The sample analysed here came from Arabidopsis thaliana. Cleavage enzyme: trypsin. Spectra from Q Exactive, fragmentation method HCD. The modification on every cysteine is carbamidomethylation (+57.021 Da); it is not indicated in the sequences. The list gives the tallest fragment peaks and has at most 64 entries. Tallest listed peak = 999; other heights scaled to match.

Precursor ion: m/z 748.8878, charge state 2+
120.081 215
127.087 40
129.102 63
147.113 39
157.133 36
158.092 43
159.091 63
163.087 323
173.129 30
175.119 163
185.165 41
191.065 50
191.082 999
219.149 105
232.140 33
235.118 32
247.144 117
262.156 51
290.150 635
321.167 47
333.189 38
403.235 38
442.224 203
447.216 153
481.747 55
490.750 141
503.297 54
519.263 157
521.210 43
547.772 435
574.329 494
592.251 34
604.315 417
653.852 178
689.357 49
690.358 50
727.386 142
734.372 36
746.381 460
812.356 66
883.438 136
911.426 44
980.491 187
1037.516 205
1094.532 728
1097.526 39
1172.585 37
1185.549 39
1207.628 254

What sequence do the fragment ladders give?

The precursor, m/z 748.8878 with charge state 2+, has neutral mass 1495.761 Da.

y series read C-terminus first; origin at water plus a proton (19.018):
y1 175.119: +156.101 = R
y2 232.140: +57.021 = G
y3 333.189: +101.049 = T
y5 503.297: +170.108 = possibly A + V, or G + L/I (order not shown)
y6 574.329: +71.032 = A
y7 689.357: +115.028 = D
y8 746.381: +57.024 = G
y9 883.438: +137.057 = H
y10 980.491: +97.053 = P
y11 1037.516: +57.025 = G
y12 1094.532: +57.016 = G
y13 1207.628: +113.096 = L/I
Between the last y ion and the whole peptide (MH+): 289.14 = a gap (residues unknown)

Stepping through the b ions from the N-terminus, beginning from a proton (1.007):
b1 191.082: +190.075 = F with the terminal +43.01
b2 290.150: +99.068 = V
b3 403.235: +113.085 = L/I

Result: (+43.01)-FVLGGPHGDA[gap 170.108]TGR, incomplete where a mass is shown. L = Leu or Ile.

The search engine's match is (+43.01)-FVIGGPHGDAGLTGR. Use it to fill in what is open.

GL accounts for the 170.108 gap (calc. 170.106).
Its calculated mass is 1495.753 Da, and the precursor gives 1495.761.

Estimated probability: 90%
Peak labels: 191.082 is b1, 1094.532 is y12, 290.150 is b2, 574.329 is y6, 746.381 is y8, 547.772 is y12²⁺, 604.315 is y13²⁺, 163.087 is a1, 1207.628 is y13, 120.081 is F immonium, 1037.516 is y11, 442.224 is y9²⁺, 980.491 is y10, 653.852 is y14²⁺, 175.119 is y1, 519.263 is y11²⁺, 490.750 is y10²⁺, 883.438 is y9, 481.747 is y10-H2O²⁺, 503.297 is y5, 262.156 is a2, 689.357 is y7, 158.092 is y1-NH3, 333.189 is y3, 403.235 is b3, 232.140 is y2, 235.118 is int(PH)